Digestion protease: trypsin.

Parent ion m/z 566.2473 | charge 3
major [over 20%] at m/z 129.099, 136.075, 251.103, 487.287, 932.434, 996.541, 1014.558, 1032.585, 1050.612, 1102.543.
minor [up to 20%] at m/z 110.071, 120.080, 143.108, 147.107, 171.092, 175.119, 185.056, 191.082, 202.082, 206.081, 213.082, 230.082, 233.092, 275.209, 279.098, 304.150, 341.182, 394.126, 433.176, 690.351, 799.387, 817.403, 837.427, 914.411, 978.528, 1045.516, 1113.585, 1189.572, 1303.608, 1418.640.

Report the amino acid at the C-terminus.
Lysine (K).

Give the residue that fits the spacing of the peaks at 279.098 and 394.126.
The observed gap, 115.028, agrees with the residue mass of aspartate (D), 115.027.

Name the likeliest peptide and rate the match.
{"DYDNSGLDDNTPDKK": "99%"}

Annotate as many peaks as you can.
y2 (275.209) | y4 (487.287) | y7 (817.403) | y8 (932.434) | y9 (1045.516) | y10 (1102.543) | y11 (1189.572) | y12 (1303.608) | y13 (1418.640) | b2 (279.098) | b3 (394.126) | y7-H2O (799.387) | a2 (251.103) | int NS (202.082) | int PDK (341.182) | imm(Y) (136.075)